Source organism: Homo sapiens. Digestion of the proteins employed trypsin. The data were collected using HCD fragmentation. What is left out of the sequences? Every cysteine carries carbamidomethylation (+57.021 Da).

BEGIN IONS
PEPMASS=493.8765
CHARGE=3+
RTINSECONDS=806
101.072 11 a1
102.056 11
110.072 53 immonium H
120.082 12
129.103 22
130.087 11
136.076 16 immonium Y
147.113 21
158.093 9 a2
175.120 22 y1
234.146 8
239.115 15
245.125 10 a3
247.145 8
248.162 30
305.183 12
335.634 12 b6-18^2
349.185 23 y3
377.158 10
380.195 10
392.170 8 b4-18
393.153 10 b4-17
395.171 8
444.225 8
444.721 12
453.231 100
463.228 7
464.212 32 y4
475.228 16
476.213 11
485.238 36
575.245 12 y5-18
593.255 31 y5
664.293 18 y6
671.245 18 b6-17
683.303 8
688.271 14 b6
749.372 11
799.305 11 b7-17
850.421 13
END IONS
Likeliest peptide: QGSHYDQAQ(deam)DSSR (confidence 99%)
Modifications: deamidation on Q9
Molecular formula: C58H86N20O26
Mass error: +3.7 ppm
Share of listed intensity explained: 44%
Backbone bonds with an ion: 6 of 12
From protein: Filaggrin (FLG, P20930)
Position in protein: 2115-2127
Taxon: Homo sapiens
Residues whose order the peaks leave open: Q1-D6